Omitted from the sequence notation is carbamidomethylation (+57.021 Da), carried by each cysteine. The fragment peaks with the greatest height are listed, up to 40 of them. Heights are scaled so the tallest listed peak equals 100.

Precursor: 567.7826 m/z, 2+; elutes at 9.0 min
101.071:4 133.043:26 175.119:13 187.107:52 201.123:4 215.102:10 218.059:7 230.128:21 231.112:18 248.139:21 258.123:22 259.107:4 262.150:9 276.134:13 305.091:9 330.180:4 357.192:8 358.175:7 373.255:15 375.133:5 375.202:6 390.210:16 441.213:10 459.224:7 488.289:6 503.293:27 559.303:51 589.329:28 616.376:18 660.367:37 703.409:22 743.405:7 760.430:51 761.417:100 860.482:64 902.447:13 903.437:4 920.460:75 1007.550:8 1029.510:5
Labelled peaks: 920.460 is y8 | 187.107 is a2 | 760.430 is y7 | 503.293 is y4 | 133.043 is immonium C(cam) | 703.409 is y6 | 616.376 is y5 | 390.210 is y3 | 902.447 is y8-H2O | 175.119 is y1 | 215.102 is b2 | 305.091 is int. CGS | 262.150 is y2 | 743.405 is y7-NH3 | 375.133 is b3 | 101.071 is immonium Q | 903.437 is y8-NH3
Putative peptide: DVCGSLLQSR
Probability correct: 99%
Chemical formula: C45H79N15O17S; Theoretical neutral mass: 1133.5499 Da; Precursor error: +0.7 ppm; Matched intensity: 44%; Backbone bonds with an ion: 8 of 9; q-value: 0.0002; Observed mass: 1133.551 Da; Order not shown by the fragments: D1-V2

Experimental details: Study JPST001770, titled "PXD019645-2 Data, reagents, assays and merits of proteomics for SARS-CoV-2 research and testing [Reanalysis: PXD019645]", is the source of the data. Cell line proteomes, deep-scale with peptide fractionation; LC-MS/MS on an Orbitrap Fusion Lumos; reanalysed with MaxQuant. Proteins were cut into peptides with trypsin. MS instrument: Orbitrap Fusion Lumos.